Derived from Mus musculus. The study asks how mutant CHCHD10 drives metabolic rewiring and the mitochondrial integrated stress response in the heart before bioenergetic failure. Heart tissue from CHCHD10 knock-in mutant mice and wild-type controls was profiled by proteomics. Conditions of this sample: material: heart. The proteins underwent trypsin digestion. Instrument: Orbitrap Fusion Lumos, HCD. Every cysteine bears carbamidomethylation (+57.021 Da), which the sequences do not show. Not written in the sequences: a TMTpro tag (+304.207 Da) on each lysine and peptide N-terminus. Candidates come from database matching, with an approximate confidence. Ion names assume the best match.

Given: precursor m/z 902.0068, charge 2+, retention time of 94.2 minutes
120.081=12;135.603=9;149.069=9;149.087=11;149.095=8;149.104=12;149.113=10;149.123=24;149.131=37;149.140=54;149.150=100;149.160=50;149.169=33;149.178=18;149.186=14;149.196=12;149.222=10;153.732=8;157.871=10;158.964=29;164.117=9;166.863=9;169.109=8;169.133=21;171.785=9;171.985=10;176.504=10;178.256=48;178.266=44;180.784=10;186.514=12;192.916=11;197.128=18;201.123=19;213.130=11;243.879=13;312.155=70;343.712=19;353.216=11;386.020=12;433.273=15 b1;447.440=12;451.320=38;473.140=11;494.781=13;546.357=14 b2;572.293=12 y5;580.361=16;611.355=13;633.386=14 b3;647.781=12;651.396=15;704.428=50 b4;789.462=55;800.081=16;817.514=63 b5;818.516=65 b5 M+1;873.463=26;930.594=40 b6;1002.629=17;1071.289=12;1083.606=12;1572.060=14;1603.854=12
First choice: QLSALIATEPVDIE, probability 90%
Theoretical neutral mass: 1801.9998 Da; Precursor error: -0.4 ppm; Matched intensity: 19%; Cleavages seen: 7 of 13; Protein's organism: Mus musculus